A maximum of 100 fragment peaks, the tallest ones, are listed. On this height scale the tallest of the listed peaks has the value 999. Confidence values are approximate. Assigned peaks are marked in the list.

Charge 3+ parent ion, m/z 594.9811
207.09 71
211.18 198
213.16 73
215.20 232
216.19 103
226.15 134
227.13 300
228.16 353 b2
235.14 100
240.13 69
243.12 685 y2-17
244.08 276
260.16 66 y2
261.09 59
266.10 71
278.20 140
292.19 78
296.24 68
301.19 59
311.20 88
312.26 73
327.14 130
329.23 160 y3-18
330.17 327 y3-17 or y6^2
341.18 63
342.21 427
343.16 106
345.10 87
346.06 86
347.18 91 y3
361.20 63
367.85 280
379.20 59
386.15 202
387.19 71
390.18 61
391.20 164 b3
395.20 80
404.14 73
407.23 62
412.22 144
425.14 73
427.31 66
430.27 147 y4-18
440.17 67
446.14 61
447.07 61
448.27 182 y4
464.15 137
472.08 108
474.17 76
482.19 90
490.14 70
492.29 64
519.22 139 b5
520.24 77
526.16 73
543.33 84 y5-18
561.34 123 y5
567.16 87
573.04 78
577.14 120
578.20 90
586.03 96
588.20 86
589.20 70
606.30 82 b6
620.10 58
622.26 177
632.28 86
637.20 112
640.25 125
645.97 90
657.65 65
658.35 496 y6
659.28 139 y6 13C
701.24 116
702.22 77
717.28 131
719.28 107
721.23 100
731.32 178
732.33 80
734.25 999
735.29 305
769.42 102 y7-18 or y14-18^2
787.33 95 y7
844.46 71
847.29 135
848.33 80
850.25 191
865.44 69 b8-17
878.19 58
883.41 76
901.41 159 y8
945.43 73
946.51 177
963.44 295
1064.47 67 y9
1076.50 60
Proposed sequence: VQYAGSLYNEPITSLK - almost certain, 99%
Backbone bonds with an ion: 12 of 15 | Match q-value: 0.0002 | Observed mass: 1781.921 Da

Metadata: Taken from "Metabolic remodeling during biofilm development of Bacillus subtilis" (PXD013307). The material is from Bacillus subtilis subsp. subtilis NCIB 3610 = ATCC 6051 = DSM 10. Digestion of the proteins employed trypsin. Fragmentation method: HCD. Expect fragment mass errors of up to 0.5 m/z.